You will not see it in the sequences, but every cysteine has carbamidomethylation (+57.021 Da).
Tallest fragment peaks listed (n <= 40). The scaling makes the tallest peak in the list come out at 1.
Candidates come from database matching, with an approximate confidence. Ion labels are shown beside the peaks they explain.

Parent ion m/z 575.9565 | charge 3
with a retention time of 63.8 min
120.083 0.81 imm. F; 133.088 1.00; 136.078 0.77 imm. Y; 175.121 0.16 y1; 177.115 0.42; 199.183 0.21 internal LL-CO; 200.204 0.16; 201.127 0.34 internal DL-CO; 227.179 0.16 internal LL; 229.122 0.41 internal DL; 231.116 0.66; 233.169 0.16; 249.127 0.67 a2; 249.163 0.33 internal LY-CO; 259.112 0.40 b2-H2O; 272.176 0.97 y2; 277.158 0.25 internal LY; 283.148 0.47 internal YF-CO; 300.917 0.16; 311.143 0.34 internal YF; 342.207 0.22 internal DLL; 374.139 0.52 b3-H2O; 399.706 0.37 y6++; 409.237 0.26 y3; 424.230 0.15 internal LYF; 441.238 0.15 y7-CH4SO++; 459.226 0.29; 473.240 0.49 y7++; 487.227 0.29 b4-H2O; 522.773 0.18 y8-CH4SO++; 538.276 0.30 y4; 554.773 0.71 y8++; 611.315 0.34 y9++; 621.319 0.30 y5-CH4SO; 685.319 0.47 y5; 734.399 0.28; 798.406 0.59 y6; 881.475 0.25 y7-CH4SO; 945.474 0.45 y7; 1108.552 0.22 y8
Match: EFDLLYFLM[Oxidation]EHPR - 0.99
Formula: C81H116N18O22S | Calculated mass: 1724.8232 Da | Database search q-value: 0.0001

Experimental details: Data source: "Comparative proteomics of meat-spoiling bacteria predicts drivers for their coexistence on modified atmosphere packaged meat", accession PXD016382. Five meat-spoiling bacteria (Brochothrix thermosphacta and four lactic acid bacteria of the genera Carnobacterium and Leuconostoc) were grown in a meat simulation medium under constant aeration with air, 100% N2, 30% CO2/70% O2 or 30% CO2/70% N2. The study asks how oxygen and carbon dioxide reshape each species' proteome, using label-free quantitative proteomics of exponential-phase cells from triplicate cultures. Sample conditions: material: bacterial cells; medium: meat simulation medium; time: exponential growth phase. Enzyme: trypsin. Measured on Q Exactive HF-X (HCD).